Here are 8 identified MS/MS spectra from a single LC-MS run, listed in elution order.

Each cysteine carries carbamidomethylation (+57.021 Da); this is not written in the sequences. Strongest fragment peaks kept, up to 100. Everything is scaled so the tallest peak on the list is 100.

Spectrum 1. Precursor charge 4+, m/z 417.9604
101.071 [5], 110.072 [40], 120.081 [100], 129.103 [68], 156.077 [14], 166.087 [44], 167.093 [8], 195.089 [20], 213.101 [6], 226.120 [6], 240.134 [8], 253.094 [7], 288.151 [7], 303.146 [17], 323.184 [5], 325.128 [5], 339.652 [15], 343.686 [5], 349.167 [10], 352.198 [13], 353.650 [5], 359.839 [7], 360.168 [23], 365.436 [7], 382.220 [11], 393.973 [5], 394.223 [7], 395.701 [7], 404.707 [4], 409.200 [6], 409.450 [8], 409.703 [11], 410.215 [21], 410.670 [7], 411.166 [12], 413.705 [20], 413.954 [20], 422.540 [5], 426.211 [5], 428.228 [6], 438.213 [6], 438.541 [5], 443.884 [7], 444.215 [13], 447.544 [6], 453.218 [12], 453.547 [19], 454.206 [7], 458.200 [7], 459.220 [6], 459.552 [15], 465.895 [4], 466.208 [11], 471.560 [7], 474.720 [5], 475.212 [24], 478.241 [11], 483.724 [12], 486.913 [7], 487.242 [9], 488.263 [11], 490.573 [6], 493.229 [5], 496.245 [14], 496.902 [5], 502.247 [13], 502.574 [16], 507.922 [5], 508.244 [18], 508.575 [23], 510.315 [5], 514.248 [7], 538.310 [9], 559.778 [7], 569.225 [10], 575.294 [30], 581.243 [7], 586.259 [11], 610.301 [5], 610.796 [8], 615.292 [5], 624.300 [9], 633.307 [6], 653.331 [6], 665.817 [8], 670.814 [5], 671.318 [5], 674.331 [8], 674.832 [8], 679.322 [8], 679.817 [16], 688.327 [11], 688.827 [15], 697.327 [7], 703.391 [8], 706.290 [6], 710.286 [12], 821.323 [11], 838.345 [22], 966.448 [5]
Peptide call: KQEGRDHDKSKGHF
Est. probability: 99%
Other possibilities: none close
Precursor mass error: -0.2 ppm
Bonds covered: 10 of 13
Residues the ladder does not order: E3-D6
Peak labels:
101.071: imm(Q)
110.072: imm(H)
120.081: b2-H2O++
166.087: y1
240.134: b2-NH3
288.151: y5++
303.146: y2
323.184: int. KGH
343.686: y6-NH3++
349.167: b6-NH3++
352.198: y6++
360.168: y3
410.215: int. SKGH
413.705: parent-NH3++++
413.954: parent-NH3++++ iso1
426.211: b7++
458.200: int. EGRD
471.560: y12+++
474.720: b8-H2O++
475.212: b8-NH3++
478.241: y8++
483.724: b8++
488.263: y4
514.248: y13+++
575.294: y5
633.307: y11-H2O++
697.327: b6-NH3
703.391: y6
966.448: b8

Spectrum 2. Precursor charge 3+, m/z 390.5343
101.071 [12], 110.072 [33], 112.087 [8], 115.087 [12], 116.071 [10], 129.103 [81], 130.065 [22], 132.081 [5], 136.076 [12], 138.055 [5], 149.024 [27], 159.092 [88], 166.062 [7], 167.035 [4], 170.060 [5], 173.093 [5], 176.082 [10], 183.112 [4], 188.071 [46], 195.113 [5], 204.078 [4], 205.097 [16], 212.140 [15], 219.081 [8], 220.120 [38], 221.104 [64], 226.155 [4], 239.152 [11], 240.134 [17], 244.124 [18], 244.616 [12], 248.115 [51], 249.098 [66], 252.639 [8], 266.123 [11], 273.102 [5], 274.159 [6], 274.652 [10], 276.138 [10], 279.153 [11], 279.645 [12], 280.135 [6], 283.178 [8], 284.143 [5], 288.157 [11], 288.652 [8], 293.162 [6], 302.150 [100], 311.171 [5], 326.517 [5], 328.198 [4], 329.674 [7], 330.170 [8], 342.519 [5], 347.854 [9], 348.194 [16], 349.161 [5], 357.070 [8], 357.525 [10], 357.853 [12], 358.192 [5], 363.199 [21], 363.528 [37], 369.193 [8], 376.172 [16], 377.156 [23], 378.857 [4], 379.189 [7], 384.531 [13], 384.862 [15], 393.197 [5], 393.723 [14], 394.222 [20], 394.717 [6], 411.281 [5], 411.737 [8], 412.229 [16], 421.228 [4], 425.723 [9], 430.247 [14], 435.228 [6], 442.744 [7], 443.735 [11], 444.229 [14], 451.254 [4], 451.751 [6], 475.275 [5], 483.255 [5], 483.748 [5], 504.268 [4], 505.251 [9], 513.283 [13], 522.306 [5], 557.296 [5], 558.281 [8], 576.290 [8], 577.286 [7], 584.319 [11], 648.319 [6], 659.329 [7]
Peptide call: QHQKAM[Oxidation]KPW
Est. probability: 99%
Other possibilities: none close
Precursor mass error: -0.1 ppm
Bonds covered: 6 of 8
Protein match: Alpha-S2-casein (CSN1S2, P02663)
Residues the ladder does not order: Q1-H2, Q3-K4
Peak labels:
101.071: a1
110.072: imm(H)
159.092: imm(W)
205.097: y1
248.115: b2-H2O
249.098: b2-NH3
252.639: b4-H2O++
266.123: b2
288.157: b5-H2O++
288.652: b5-NH3++
302.150: y2
328.198: int. QKA
376.172: b3-H2O
377.156: b3-NH3
384.531: parent-H2O+++
384.862: parent-NH3+++
394.222: int. HQK
425.723: b7-H2O++
430.247: y3
444.229: y7-NH3++
483.255: b8++
504.268: b4-H2O
505.251: b4-NH3
513.283: y4-CH4SO
576.290: b5-NH3
577.286: y4
584.319: y5-CH4SO
648.319: y5

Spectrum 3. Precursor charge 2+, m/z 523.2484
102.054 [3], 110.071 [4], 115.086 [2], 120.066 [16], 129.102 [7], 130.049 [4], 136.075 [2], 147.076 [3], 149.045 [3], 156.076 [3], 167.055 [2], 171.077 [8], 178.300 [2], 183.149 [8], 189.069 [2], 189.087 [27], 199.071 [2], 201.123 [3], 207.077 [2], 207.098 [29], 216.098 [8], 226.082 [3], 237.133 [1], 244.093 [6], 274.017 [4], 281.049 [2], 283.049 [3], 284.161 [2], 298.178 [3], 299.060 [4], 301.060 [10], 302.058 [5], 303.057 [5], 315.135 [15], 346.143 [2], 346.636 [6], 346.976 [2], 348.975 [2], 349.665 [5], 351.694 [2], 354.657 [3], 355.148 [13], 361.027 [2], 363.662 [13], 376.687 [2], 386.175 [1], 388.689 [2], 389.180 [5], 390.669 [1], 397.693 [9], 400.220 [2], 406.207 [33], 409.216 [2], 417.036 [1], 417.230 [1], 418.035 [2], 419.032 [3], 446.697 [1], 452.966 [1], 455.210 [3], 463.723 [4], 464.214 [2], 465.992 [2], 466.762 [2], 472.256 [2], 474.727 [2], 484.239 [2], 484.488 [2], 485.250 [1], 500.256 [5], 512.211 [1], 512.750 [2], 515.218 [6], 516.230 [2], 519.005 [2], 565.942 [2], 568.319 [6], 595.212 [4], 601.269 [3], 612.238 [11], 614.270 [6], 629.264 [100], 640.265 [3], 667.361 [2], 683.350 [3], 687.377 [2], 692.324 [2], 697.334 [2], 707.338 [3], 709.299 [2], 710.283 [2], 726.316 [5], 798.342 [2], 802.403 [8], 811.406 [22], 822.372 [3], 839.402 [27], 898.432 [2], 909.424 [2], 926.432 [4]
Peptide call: NEDRNPIST
Est. probability: 98%
Other possibilities: none close
Precursor mass error: -1.3 ppm
Bonds covered: 7 of 8
Protein match: Semenogelin-2 (SEMG2, Q02383)
Residues the ladder does not order: N1-E2
Peak labels:
102.054: y1-H2O
120.066: y1
189.087: y2-H2O
201.123: int. IS
207.098: y2
216.098: a2
226.082: b2-H2O
244.093: b2
298.178: int. PIS
315.135: b5++
354.657: b6-H2O++
355.148: b6-NH3++
363.662: b6++
386.175: int. DRN
417.230: y4
455.210: b8-NH3++
463.723: b8++
515.218: b4
601.269: a5
612.238: b5-NH3
629.264: b5
687.377: y6
726.316: b6
802.403: y7
811.406: a7
822.372: b7-NH3
839.402: b7
898.432: a8
926.432: b8

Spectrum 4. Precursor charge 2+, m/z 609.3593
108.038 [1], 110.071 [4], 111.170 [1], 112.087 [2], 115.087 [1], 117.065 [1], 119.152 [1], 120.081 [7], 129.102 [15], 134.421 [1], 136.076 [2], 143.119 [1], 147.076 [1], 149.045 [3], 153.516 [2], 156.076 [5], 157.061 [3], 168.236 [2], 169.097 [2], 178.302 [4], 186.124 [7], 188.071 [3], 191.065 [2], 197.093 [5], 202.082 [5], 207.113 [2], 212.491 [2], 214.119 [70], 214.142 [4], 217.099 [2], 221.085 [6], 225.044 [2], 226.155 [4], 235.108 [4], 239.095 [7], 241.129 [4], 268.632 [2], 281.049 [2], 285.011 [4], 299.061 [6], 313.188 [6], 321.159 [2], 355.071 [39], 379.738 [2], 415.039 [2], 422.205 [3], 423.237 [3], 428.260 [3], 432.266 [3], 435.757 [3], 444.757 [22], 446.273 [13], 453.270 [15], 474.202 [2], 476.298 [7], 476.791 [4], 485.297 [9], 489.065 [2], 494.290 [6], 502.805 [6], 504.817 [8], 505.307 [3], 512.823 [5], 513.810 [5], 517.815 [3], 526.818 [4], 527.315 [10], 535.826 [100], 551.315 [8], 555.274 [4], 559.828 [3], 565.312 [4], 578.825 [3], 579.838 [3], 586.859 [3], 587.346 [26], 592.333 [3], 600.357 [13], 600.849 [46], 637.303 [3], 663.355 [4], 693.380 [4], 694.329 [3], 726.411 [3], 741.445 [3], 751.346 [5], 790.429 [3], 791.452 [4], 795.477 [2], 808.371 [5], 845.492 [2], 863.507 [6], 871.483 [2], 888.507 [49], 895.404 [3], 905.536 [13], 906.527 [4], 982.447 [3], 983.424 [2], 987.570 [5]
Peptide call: VNVPKTRRTF
Est. probability: 99%
Other possibilities: none close
Precursor mass error: +0.0 ppm
Bonds covered: 6 of 9
Residues the ladder does not order: P4-R7
Peak labels:
112.087: imm(R-NH3)
120.081: imm(F)
186.124: a2
197.093: b2-NH3
214.119: b2
226.155: int. PK
313.188: b3
423.237: y3
444.757: y7-NH3++
453.270: y7++
476.298: b8++
494.290: y8-NH3++
502.805: y8++
517.815: b9-H2O++
526.818: b9++
551.315: y9-NH3++
559.828: y9++
600.357: parent-H2O++
600.849: parent-NH3++
663.355: y5-NH3
791.452: y6-NH3
795.477: b7
888.507: y7-NH3
905.536: y7
987.570: y8-NH3

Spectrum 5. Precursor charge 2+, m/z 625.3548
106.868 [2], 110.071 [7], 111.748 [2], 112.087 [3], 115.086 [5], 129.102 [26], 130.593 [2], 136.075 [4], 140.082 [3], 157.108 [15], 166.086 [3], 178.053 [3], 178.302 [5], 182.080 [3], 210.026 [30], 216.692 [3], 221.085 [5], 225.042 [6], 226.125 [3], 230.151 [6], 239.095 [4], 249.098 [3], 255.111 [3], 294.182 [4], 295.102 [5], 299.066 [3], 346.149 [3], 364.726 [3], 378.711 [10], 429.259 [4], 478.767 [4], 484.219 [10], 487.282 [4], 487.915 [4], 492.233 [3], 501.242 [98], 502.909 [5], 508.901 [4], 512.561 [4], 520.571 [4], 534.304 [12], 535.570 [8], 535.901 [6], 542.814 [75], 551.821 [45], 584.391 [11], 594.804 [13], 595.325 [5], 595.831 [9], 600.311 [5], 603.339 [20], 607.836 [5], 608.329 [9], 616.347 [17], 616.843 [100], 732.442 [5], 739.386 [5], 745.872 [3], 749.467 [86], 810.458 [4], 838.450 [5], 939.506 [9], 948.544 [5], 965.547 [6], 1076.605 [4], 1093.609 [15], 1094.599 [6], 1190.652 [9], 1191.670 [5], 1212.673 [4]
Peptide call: RQTDVRVTKF
Est. probability: 99%
Other possibilities: none close
Precursor mass error: +0.9 ppm
Bonds covered: 7 of 9
Protein match: Ciliary microtubule associated protein 1A (CIMAP1A, Q96PU9)
Residues the ladder does not order: T3-D4, V7-T8
Peak labels:
112.087: imm(R-NH3)
166.086: y1
230.151: int. TK
294.182: y2
378.711: b6++
478.767: b8++
484.219: b4-NH3
501.242: b4
534.304: b9-NH3++
542.814: b9++
600.311: b5
616.347: parent-H2O++
616.843: parent-NH3++
732.442: y6-NH3
739.386: b6-NH3
749.467: y6
838.450: b7-NH3
939.506: b8-NH3
965.547: y8
1093.609: y9

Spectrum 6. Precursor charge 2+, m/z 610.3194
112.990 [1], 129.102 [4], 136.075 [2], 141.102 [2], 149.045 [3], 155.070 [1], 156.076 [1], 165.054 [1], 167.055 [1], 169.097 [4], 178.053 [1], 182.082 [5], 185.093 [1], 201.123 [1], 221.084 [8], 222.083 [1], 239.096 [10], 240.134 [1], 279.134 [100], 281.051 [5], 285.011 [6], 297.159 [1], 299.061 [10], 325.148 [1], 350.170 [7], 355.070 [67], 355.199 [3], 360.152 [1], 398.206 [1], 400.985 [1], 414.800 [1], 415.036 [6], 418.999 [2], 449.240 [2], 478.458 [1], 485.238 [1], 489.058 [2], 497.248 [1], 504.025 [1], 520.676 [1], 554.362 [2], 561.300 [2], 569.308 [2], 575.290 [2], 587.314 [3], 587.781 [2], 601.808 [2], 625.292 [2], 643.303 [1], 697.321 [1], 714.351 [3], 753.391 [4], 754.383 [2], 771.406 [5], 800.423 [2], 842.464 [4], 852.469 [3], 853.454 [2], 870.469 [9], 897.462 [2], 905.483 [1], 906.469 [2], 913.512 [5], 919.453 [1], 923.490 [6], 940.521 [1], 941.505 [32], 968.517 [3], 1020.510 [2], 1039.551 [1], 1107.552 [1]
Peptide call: KVASNSPSVAPY
Est. probability: 90%
Other possibilities: none close
Precursor mass error: -0.2 ppm
Bonds covered: 5 of 11
Protein match: Tektin-3 (TEKT3, Q9BXF9)
Residues the ladder does not order: K1-S6, P7-S8
Peak labels:
136.075: imm(Y)
141.102: int. AP-CO
169.097: int. AP
182.082: y1
185.093: int. SP
279.134: y2
350.170: y3
355.199: int. PSVA
360.152: int. ASNS
449.240: y4
569.308: b6-H2O
587.314: b6
601.808: parent-NH3++
753.391: b8-H2O
771.406: b8
870.469: b9
913.512: a10
923.490: b10-H2O
941.505: b10

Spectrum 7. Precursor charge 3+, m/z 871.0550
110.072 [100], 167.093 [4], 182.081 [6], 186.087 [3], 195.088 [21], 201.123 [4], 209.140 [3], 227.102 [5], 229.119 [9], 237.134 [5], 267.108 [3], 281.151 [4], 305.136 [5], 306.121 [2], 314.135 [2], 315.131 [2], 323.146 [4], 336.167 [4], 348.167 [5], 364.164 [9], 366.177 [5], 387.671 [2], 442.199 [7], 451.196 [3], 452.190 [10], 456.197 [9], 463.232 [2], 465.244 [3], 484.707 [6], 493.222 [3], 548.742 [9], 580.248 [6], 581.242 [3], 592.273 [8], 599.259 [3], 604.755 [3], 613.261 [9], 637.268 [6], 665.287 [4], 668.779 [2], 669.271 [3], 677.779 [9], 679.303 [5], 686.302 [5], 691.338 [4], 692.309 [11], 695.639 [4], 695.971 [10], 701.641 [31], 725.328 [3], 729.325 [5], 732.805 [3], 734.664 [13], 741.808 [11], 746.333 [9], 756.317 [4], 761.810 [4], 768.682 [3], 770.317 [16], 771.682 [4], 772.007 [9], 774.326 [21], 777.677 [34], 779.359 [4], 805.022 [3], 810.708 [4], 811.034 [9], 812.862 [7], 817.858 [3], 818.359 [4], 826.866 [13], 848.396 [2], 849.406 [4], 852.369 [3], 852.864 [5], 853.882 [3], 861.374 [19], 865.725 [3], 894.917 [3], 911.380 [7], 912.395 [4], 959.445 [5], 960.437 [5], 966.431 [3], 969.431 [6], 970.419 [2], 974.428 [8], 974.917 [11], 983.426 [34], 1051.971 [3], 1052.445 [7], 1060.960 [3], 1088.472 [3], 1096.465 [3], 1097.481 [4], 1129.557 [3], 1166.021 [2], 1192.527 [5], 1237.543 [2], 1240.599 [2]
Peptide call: HGQEQGHHGQEEQGLSPEHVEVY
Est. probability: 99%
Other possibilities: none close
Precursor mass error: -2.0 ppm
Bonds covered: 19 of 22
Protein match: Protamine-2 (PRM2, P04554)
Residues the ladder does not order: S16-E18, V20-E21
Peak labels:
110.072: imm(H)
167.093: a2
182.081: y1
186.087: int. GQ
195.088: b2
201.123: int. LS
209.140: int. HV-CO
227.102: int. PE
229.119: int. VE
237.134: int. HV
267.108: int. EH
281.151: y2
305.136: b3-H2O
306.121: b3-NH3
314.135: int. SPE
315.131: int. GQE
323.146: b3
348.167: int. EHV-H2O
364.164: int. PEH
366.177: int. EHV
387.671: b7++
451.196: int. SPEH
452.190: b4
456.197: b8++
463.232: int. PEHV
465.244: int. HVEV
484.707: b9++
548.742: b10++
580.248: b5
592.273: int. PEHVE
604.755: b11-NH3++
613.261: b11++
637.268: b6
668.779: b12-H2O++
669.271: b12-NH3++
677.779: b12++
691.338: int. PEHVEV
732.805: b13-H2O++
741.808: b13++
746.333: a7
756.317: b7-H2O
761.810: b14-NH3++
770.317: b14++
774.326: b7
817.858: b15-H2O++
818.359: b15-NH3++
826.866: b15++
861.374: b16-H2O++
911.380: b8
959.445: y8
974.428: b18-H2O++
974.917: b18-NH3++
983.426: b18++
1051.971: b19++
1096.465: b10
1129.557: y10
1166.021: b21++
1237.543: y22++
1240.599: y11-NH3

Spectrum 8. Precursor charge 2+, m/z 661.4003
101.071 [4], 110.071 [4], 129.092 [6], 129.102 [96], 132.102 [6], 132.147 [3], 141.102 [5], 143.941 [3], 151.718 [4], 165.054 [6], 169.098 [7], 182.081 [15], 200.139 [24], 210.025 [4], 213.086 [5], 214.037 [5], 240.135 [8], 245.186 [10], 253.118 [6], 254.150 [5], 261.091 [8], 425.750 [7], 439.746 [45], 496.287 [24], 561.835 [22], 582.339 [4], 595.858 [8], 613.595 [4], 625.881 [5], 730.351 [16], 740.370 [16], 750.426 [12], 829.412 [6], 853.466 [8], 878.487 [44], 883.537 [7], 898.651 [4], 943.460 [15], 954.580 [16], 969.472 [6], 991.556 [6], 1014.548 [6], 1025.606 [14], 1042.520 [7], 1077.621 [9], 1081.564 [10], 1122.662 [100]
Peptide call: AKPAAVRSPAQIL
Est. probability: 99%
Other possibilities: none close
Precursor mass error: -1.3 ppm
Bonds covered: 7 of 12
Protein match: Kappa-casein (CSN3, P02668)
Residues the ladder does not order: V6-Q11
Peak labels:
101.071: imm(Q)
132.102: y1
200.139: b2
240.135: int. PAA
245.186: y2
561.835: y11++
582.339: int. PAAVRS
595.858: b12++
625.881: y12++
883.537: y8
954.580: y9
1025.606: y10
1077.621: b11
1122.662: y11

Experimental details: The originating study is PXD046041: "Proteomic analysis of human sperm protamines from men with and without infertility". The sample is from Homo sapiens. Conditions of this sample: material: sperm; extract: acid-extracted protamines, gel bands of protamine 1 and 2. The peptides result from digestion with chymotrypsin. Measurements were performed with Orbitrap Fusion Lumos as the instrument.